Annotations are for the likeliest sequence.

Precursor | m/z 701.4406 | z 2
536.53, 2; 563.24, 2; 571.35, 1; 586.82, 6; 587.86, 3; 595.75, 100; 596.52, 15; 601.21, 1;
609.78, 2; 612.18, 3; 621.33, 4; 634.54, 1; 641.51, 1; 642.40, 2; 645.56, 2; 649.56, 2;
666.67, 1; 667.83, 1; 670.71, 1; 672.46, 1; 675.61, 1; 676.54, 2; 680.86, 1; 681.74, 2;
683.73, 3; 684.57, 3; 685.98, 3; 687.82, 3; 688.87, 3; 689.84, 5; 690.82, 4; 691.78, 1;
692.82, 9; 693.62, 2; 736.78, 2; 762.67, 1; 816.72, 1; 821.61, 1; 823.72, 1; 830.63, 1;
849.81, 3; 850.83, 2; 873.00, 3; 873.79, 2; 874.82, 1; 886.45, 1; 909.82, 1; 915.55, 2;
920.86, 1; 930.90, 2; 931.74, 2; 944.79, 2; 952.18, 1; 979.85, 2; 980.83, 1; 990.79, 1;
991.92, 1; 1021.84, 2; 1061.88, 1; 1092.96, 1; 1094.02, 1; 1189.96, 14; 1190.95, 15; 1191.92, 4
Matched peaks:
849.81	y7
1189.96	y11
595.75	y11++
979.85	b10
692.82	precursor-H2O++
850.83	y7 isotope
980.83	b10 isotope
Best candidate: IVPATAISLLLYK (confident, 99%)
Theoretical neutral mass: 1400.8643 Da | Error: +1.7 ppm | Share of listed intensity explained: 49% | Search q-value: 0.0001 | Residues whose order the peaks leave open: I1-V2, P3-A6, I7-L10, L11-K13

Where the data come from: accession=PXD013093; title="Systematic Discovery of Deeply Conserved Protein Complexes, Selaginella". The sample material stems from Selaginella moellendorffii. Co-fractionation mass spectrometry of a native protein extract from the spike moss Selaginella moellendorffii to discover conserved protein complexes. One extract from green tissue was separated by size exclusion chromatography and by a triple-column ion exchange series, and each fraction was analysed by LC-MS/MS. The digest was prepared with trypsin. Analysis was carried out on Orbitrap Fusion Lumos. Low-resolution MS/MS; allow 0.5 m/z on fragment masses.